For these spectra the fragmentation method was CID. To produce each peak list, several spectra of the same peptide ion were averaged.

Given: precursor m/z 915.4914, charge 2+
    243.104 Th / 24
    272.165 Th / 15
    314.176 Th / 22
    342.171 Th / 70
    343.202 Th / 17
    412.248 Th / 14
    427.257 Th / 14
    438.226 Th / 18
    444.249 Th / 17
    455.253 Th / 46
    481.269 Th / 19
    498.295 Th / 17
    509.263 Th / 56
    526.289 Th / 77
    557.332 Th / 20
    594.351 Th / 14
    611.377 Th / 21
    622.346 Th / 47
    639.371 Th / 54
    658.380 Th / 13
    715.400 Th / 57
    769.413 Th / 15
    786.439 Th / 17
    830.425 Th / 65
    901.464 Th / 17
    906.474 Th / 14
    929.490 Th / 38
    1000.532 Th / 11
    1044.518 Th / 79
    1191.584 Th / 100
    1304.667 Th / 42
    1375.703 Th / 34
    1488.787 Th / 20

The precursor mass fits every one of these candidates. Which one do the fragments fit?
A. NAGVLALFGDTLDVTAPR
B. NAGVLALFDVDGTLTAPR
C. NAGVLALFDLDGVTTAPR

B - NAGVLALFDVDGTLTAPR. b and y ions matched to peaks: 14 for A, 21 for B and 16 for C.

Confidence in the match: 0.99
Ions assigned: b3 at 243.10, y2 at 272.17, a4 at 314.18, b4 at 342.17, y3 at 343.20, a5 at 427.26, b5-17 at 438.23, y4 at 444.25, b5 at 455.25, a6 at 498.30, b6-17 at 509.26, b6 at 526.29, y5 at 557.33, a7 at 611.38, b7-17 at 622.35, b7 at 639.37, y6 at 658.38, y7 at 715.40, b8-17 at 769.41, b8 at 786.44, y8 at 830.43, b9 at 901.46, prec-18^2+ at 906.47, y9 at 929.49, b10 at 1000.53, y10 at 1044.52, y11 at 1191.58, y12 at 1304.67, y13 at 1375.70, y14 at 1488.79